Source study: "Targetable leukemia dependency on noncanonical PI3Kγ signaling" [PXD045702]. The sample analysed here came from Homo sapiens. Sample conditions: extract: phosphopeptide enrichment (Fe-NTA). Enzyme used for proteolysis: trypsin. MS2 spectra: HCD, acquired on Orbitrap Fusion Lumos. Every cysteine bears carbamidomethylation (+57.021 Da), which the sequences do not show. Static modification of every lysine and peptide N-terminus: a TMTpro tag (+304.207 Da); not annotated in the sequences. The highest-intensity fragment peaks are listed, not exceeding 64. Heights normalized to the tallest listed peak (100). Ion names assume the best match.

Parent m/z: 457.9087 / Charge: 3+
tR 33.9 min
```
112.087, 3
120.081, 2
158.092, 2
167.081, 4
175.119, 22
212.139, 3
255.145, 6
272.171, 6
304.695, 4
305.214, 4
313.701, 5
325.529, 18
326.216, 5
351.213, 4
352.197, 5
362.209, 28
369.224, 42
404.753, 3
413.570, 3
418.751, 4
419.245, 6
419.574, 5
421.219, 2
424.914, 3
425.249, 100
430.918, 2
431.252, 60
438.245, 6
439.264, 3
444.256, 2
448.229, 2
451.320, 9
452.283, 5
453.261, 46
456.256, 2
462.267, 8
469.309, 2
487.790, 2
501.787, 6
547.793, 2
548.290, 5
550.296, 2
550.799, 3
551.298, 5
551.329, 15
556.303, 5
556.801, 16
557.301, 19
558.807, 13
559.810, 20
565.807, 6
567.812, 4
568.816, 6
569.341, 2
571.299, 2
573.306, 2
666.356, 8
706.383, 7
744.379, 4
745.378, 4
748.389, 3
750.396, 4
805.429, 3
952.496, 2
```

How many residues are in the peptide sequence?
Residue count: 8.

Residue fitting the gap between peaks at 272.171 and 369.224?
The gap equals 97.053 and corresponds to proline (P), which has a residue mass of 97.053.

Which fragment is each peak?
175.119 → y1 +R
272.171 → y2 +P
369.224 → y3 +P
452.283 → b1 +F
304.695 → b2^2 +R
362.209 → b3^2 +D
418.751 → b4^2 +L
158.092 → y1-17
255.145 → y2-17
351.213 → y3-18
352.197 → y3-17
438.245 → y4-98
551.329 → y5-98
666.356 → y6-98
706.383 → b3-17
453.261 → b5-98^2
501.787 → b6-98^2
425.249 → prec-98^3
112.087 → imm. R-17
120.081 → imm. F
305.214 → tag ion

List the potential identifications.
FRDLS(+79.97)PPR
Chance of being right: 99%

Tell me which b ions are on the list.
b1, b2, b3 and b4.

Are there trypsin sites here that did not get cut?
1 skipped, after R2.

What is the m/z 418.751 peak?
The peak at m/z 418.751 belongs to b4^2, i.e. the first 4 residues (FRDL), charge 2+.